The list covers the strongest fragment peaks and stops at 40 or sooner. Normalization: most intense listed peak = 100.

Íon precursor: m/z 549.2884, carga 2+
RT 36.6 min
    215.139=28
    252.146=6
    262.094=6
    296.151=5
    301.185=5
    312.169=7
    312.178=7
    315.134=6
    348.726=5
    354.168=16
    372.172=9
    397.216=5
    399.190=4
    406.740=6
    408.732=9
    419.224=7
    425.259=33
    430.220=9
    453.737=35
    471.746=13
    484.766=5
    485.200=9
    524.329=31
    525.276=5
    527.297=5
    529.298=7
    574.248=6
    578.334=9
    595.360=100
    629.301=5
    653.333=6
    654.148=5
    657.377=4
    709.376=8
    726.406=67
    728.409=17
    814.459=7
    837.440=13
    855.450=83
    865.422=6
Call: ELEMAVLHR, probability 99%
PTMs: none
Calculated mass: 1096.5699 Da
Bonds covered: 7 of 8
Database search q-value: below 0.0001
From protein: UDP-glucose ceramide glucosyltransferase-like 1 (UGGT2, A0AAA9RVW3)
Protein's organism: Bos taurus
Fragment assignments: 215.139 is a_2, 312.178 is y_2, 354.168 is b_3-H2O, 372.172 is b_3, 419.224 is y_7-H2O++, 425.259 is y_3, 484.766 is y_8++, 485.200 is b_4-H2O, 524.329 is y_4, 574.248 is b_5, 578.334 is y_5-NH3, 595.360 is y_5, 709.376 is y_6-NH3, 726.406 is y_6, 837.440 is y_7-H2O, 855.450 is y_7

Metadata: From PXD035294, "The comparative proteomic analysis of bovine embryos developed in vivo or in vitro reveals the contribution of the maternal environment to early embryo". Sample from Bos taurus. Recorded for this sample: material: pool of 4 embryos; time: 8-12 cell stage. For digestion, trypsin was used. The peptides were measured on timsTOF.